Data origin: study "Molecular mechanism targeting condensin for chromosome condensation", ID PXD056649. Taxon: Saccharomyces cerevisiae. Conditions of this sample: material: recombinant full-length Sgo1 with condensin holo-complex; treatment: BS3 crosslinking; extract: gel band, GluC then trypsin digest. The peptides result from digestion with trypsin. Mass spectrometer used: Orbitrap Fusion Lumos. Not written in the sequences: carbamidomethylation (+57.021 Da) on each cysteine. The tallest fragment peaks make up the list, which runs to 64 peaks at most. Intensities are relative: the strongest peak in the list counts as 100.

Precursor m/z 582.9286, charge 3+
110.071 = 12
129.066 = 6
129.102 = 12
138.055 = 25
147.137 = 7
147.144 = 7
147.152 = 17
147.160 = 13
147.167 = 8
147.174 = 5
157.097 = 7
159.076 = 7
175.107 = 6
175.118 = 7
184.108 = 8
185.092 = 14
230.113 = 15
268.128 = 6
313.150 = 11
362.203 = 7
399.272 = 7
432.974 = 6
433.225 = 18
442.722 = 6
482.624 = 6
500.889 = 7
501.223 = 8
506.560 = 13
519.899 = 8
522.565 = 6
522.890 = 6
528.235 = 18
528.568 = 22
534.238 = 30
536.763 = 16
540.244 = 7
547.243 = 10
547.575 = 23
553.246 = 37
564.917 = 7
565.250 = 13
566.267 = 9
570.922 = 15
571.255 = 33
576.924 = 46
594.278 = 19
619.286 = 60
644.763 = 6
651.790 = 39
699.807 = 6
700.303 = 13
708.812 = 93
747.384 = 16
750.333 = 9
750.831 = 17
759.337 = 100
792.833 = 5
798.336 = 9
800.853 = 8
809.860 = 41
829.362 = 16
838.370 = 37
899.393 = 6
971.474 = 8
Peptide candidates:
* AGTTNDDTSHKPCSQK (99%)
Modified residues: only the fixed ones | Elemental formula: C68H111N23O29S | Cleavages seen: 12 of 15 | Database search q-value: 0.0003 | Protein: Serine/threonine-protein kinase HAL5 (HAL5, P38970) | Location: 486-501 | Neutral mass: 1745.764 Da | Order taken from the database: P12-C13, S14-K16
Peak assignments: 110.071 (imm. H); 129.066 (b2); 129.102 (y1-H2O); 159.076 (internal GT); 230.113 (b3); 313.150 (b4-H2O); 362.203 (y3); 442.722 (y7++); 506.560 (y13+++); 536.763 (y9++); 540.244 (y14+++); 576.924 (parent-H2O+++); 594.278 (y10++); 619.286 (y5); 651.790 (y11++); 699.807 (y12-H2O++); 700.303 (y12-NH3++); 708.812 (y12++); 747.384 (y6); 750.333 (y13-H2O++); 750.831 (y13-H2O++ isotope); 759.337 (y13++); 800.853 (y14-H2O++); 809.860 (y14++); 829.362 (y15-H2O++); 838.370 (y15++); 971.474 (y8)